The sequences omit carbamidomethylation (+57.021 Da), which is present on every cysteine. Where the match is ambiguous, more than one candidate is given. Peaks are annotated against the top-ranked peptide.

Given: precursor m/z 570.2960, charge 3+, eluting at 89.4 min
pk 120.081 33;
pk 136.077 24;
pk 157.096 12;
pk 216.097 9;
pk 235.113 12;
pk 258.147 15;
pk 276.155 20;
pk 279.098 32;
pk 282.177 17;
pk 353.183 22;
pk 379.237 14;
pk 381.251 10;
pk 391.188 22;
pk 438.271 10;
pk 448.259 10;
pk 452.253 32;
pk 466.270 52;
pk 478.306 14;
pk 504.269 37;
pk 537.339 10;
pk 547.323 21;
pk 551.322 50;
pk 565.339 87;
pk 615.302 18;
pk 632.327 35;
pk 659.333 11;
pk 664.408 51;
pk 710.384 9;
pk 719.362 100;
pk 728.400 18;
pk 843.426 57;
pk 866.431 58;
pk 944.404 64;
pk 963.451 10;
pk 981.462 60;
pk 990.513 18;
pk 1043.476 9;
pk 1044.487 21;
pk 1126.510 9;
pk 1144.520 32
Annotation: 276.155 [y(2) +EK], 391.188 [y(3) +D], 504.269 [y(4) +L], 632.327 [y(5) +Q], 719.362 [y(6) +S], 866.431 [y(7) +F], 981.462 [y(8) +D], 1144.520 [y(9) +Y], 353.183 [b(4)], 466.270 [b(5) +L], 565.339 [b(6) +V], 728.400 [b(7) +Y], 843.426 [b(8) +D], 990.513 [b(9) +F], 258.147 [y(2)-H2O], 615.302 [y(5)-NH3], 963.451 [y(8)-H2O], 1126.510 [y(9)-H2O], 448.259 [b(5)-H2O], 547.323 [b(6)-H2O], 710.384 [b(7)-H2O], 157.096 [a(2)], 438.271 [a(5)], 537.339 [a(6)], 216.097 [int SQ], 279.098 [int YD], 379.237 [int PPAL], 381.251 [int PALV], 478.306 [int PPALV], 120.081 [imm. F], 136.077 [imm. Y]
Proposed sequence: SPPALVYDFSQLDEK (99%)
Modified residues: none
Chemical formula: C78H117N17O26
Explained intensity: 77%
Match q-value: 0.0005
Observed mass: 1707.866 Da

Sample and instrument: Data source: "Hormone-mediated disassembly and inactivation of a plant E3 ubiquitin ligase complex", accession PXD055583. The sample derives from Arabidopsis thaliana. The digesting enzyme was trypsin. MS used: TripleTOF 5600.